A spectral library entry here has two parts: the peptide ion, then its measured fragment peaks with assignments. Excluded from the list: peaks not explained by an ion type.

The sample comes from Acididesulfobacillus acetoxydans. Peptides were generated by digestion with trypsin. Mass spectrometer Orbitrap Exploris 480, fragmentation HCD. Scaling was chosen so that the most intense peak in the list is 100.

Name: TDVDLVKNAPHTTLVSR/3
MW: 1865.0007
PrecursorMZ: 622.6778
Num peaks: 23
110.072 79 Imm-H
175.121 27 y1
189.087 32 a2
217.083 100 b2
431.175 33 b4
518.281 22 b10-H2O++
548.295 30 y10++
550.649 62 y15+++
575.352 34 y5
588.988 22 y16+++
612.350 58 y11++
616.671 40 precursor-H2O+++
617.004 58 precursor-NH3+++
661.880 56 y12++
676.406 63 y6
718.413 42 y13++
775.940 60 y14++
816.451 65 y15-H2O++
825.478 24 y15++
910.513 100 y8
956.501 24 b9
981.537 30 y9
1095.586 34 y10
Probability: 99%

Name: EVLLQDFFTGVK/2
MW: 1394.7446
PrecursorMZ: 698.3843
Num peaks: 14
101.071 19 Imm-Q
120.082 40 Imm-F
129.103 72 y1-H2O
147.114 26 y1
185.165 25 internal-VL-CO
201.124 100 a2
213.162 20 internal-VL
229.120 94 b2
342.204 32 b3
404.252 40 y4
813.423 60 y7
941.488 85 y8
1054.562 89 y9
1167.644 41 y10
Probability: 99%

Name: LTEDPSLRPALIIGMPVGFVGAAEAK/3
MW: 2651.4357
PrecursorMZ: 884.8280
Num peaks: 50
104.054 8 Imm-M
120.081 3 Imm-F
129.103 7 y1-H2O
147.114 3 y1
187.145 10 a2
197.130 13 b2-H2O
199.182 9 internal-LI-CO
213.088 5 internal-DP
215.140 12 b2
218.151 5 y2
227.176 4 internal-LI
254.152 6 internal-PVG
282.184 3 internal-PAL
326.174 6 b3-H2O
346.125 5 internal-TED
347.198 3 y3
401.224 6 internal-PVGF
418.232 4 y4
454.283 3 internal-PSLR
459.214 11 b4
489.271 3 y5
500.292 3 internal-PVGFV
523.290 41 y11++
540.789 9 b10++
546.288 15 y6
588.821 4 b11-NH3++
597.334 23 b11++
628.344 4 y7-NH3
645.364 13 y7
653.876 18 b12++
729.928 4 b14-H2O++
730.420 3 b14-NH3++
738.928 14 b14++
792.431 8 y8
849.448 45 y9
912.493 5 b8
948.523 12 y10
1045.574 100 y11
1080.583 10 b10
1097.651 9 y22++
1155.150 3 y23++
1176.620 6 y12
1193.662 25 b11
1219.646 4 y24++
1233.639 23 y13
1306.747 23 b12
1346.718 6 y14
1419.815 3 b13
1476.856 12 b14
1607.904 17 b15
Probability: 99%

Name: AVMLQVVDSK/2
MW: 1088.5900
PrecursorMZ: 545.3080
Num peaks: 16
101.072 15 Imm-Q
104.053 55 Imm-M
129.103 70 y1-H2O
143.118 100 a2
147.113 27 y1
171.113 79 b2
234.146 19 y2
302.156 20 b3
349.172 23 y3
448.246 25 y4
547.312 38 y5
657.371 13 y6-H2O
658.349 19 y6-NH3
675.364 55 y6
788.460 65 y7
919.506 69 y8
Probability: 99%

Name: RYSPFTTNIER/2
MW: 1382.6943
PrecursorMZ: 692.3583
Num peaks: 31
112.088 5 Imm-R-NH3
157.109 10 y1-H2O
158.093 3 y1-NH3
175.120 42 y1
287.136 4 y2-NH3
303.148 2 b2-NH3
320.176 2 b2
376.694 2 b6++
379.209 3 a3
400.223 4 y3-NH3
407.206 5 b3
418.210 2 b7-H2O++
475.233 3 b8-H2O++
514.268 2 y4-NH3
632.337 3 y5
651.328 6 b5
683.356 19 precursor-H2O++
683.846 100 precursor-NH3++
733.383 4 y6
752.379 7 b6
853.426 2 b7
950.456 3 b8-NH3
967.464 15 b8
977.499 11 y8
1052.565 3 a9
1064.531 11 y9
1080.548 4 b9
1181.597 8 a10
1192.567 3 b10-NH3
1209.600 28 b10
1227.608 22 y10
Probability: 99%

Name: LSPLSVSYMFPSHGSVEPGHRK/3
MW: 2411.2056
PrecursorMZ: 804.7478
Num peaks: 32
110.072 25 Imm-H
120.082 16 Imm-F
129.103 37 y1-H2O
136.077 49 Imm-Y
147.114 12 y1
173.130 41 a2
201.125 34 b2
280.167 50 b3-H2O
297.681 9 y5++
298.177 68 b3
382.148 9 internal-SYM
385.214 11 internal-SPLS
552.291 18 y10++
594.352 86 y5
644.333 68 y12++
644.836 81 y12++ 13C
717.867 35 y13++
723.392 18 y6
783.388 22 y14++
799.086 16 precursor-NH3+++
864.932 14 y15++
899.937 13 y16-NH3++
908.445 73 y16++
949.468 14 b18-H2O++
957.968 36 y17++
958.473 100 b18++
966.526 35 y9
992.992 33 y18-NH3++
1001.492 75 y18++
1287.662 53 y12
1288.669 65 y12 13C
1434.750 14 y13
Probability: 99%